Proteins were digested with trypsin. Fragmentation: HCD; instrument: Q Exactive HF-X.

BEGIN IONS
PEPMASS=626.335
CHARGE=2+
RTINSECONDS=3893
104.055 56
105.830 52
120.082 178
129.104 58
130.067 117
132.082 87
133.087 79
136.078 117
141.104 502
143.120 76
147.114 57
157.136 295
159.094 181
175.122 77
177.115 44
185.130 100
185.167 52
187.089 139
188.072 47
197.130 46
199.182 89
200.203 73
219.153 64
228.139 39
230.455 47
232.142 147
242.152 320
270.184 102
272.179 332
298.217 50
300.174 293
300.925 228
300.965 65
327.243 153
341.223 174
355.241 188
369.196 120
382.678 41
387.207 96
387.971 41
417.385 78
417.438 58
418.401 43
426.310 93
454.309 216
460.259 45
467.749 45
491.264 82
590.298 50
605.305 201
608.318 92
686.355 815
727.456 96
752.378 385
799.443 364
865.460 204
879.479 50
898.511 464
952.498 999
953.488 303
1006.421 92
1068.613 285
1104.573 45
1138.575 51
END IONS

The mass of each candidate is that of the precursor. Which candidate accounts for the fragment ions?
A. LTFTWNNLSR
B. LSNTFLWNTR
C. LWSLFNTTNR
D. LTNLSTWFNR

Final answer: C, LWSLFNTTNR. The counts of b and y ions that match are 2 for A, 2 for B, 9 for C and 2 for D.

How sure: confident, 99%
Matched peaks:
m/z 175.12: y1
m/z 491.26: y4
m/z 605.31: y5
m/z 752.38: y6
m/z 865.46: y7
m/z 952.50: y8
m/z 1138.58: y9
m/z 300.17: b2
m/z 387.21: b3
m/z 467.75: y8-18(2+)
m/z 369.20: b3-18
m/z 272.18: a2
m/z 120.08: imm(F)
m/z 159.09: imm(W)
Probably mixed in: AIGLVIPELDGR (2+), giving b2 185.13, y2 232.14, b3 242.15, b4 355.24, b5 454.31, y4 460.26, y6 686.36, y7 799.44, y8 898.51, y10 1068.61